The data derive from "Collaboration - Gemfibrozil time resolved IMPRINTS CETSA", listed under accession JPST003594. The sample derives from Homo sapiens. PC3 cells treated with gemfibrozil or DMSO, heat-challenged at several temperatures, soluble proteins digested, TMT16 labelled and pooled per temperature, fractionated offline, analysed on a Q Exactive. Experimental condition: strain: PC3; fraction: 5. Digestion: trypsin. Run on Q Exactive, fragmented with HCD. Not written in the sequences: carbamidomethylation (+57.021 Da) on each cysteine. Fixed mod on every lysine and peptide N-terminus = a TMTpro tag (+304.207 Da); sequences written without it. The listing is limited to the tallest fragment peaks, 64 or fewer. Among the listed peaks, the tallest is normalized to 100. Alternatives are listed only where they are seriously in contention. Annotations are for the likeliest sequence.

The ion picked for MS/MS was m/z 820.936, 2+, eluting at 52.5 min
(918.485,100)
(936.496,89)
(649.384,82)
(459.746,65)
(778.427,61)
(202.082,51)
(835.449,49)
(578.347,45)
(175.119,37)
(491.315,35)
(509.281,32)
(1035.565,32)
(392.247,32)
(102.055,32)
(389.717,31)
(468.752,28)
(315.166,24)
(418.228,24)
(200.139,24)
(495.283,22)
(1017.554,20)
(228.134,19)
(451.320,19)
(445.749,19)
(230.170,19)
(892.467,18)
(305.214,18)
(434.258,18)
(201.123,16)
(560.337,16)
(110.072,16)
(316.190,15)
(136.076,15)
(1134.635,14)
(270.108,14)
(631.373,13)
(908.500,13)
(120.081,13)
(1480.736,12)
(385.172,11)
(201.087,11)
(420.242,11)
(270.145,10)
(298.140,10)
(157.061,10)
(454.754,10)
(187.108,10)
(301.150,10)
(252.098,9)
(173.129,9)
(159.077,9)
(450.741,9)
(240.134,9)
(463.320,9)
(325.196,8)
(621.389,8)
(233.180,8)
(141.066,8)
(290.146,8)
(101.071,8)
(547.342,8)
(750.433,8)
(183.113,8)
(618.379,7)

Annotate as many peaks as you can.
392.25 → b1
491.32 → b2
578.35 → b3
649.38 → b4
778.43 → b5
835.45 → b6
936.50 → b7
1035.57 → b8
1134.64 → b9
560.34 → b3-H2O
631.37 → b4-H2O
918.49 → b7-H2O
1017.55 → b8-H2O
463.32 → a2
621.39 → a4
750.43 → a5
908.50 → a7
141.07 → internal SA-H2O
159.08 → internal SA
173.13 → internal TV-CO
183.11 → internal TV-H2O
187.11 → internal VS
200.14 → internal NL-CO
201.09 → internal AE
201.12 → internal TV
202.08 → internal SN
228.13 → internal NL
301.15 → internal VSN
315.17 → internal SNL
102.06 → Imm-E
305.21 → whole tag

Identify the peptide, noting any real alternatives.
SVSAEGTVVSNLSS - high

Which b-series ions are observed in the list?
b1, b2, b3, b4, b5, b6, b7, b8 and b9.